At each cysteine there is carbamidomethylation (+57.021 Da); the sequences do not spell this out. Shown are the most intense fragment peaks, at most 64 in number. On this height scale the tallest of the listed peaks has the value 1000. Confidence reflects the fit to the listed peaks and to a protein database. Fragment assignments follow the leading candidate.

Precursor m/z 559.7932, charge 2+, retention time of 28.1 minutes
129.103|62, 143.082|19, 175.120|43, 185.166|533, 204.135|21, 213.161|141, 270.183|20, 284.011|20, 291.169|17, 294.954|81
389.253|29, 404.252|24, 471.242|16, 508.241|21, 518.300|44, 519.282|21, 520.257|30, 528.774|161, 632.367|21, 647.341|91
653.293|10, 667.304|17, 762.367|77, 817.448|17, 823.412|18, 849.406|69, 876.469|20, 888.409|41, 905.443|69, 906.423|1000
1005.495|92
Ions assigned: 175.120 is y1 +R | 389.253 is y3 +TL | 518.300 is y4 +E | 647.341 is y5 +Q(deam) | 762.367 is y6 +D | 849.406 is y7 +S | 906.423 is y8 +G | 1005.495 is y9 +V | 213.161 is b2 +LV | 270.183 is b3 +G | 888.409 is y8-H2O | 185.166 is a2
Best candidate: LVGSDQ(deam)ETLR
Posterior probability: 99%
Other contenders: n/a
PTMs: deamidation on Q6 | Precursor error: +9.2 ppm | Share of listed intensity explained: 77% | Species: Homo sapiens | Precursor neutral mass: 1117.572 Da

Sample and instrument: Source species: Homo sapiens. The peptides result from digestion with trypsin. Fragmentation was done with HCD.